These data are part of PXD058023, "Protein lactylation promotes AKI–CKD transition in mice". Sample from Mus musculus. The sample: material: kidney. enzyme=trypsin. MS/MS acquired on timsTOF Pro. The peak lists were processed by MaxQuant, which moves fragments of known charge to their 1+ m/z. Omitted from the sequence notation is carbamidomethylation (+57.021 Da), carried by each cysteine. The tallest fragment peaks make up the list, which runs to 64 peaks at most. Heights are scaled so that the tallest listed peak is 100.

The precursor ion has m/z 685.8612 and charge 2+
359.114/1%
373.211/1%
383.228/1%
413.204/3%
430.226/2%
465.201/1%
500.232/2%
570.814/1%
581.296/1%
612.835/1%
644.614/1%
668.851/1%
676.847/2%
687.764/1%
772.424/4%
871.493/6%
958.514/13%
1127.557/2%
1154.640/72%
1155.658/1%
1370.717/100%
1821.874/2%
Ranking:
#1 SEPVSVQK[hydroxyisobutyryl]GEPK (90%)
PTMs: hydroxyisobutyrylation on K8 | Theoretical neutral mass: 1369.7089 Da | Cleavages seen: 7 of 11 | Protein's organism: Mus musculus | Neutral mass: 1369.708 Da | Order taken from the database: S1-E2, P3-V4, Q7-K8, P11-K12
Identified fragments:
y3: 373.211
y4: 430.226
y6: 772.424
y7: 871.493
y8: 958.514
y10: 1154.640
b4: 413.204
b5: 500.232
b10: 1127.557
b6-H2O: 581.296
p-H2O++: 676.847
p: 1370.717
internal PVSV: 383.228